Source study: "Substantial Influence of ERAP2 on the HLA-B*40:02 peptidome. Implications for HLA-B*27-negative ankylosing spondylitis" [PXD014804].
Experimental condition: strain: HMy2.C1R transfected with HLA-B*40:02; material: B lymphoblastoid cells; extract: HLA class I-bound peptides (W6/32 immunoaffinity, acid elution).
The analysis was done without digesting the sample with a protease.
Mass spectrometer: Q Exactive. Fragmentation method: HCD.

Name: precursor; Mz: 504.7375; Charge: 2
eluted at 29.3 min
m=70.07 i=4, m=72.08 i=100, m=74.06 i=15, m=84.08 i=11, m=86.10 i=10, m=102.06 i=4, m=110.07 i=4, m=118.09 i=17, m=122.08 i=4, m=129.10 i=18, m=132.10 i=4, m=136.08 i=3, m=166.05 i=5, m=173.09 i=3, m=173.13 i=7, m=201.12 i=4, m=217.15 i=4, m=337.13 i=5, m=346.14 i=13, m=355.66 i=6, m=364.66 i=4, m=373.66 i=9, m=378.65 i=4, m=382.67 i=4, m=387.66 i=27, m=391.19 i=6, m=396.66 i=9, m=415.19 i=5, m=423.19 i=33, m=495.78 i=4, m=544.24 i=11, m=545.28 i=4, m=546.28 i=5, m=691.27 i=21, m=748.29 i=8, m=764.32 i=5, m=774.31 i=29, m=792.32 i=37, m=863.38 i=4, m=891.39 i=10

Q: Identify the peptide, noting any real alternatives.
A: REEEM(+15.99)TVV - 99%

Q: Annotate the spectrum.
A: 118.09 y1, 217.15 y2, 415.19 b3, 544.24 b4, 691.27 b5, 346.14 b5 2+, 792.32 b6, 396.66 b6 2+, 891.39 b7, 337.13 b5-H2O 2+, 774.31 b6-H2O, 387.66 b6-H2O 2+, 764.32 a6, 173.13 int. TV-CO, 201.12 int. TV, 72.08 imm. V, 74.06 imm. T, 102.06 imm. E

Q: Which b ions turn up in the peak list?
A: b3, b4, b5, b6 and b7.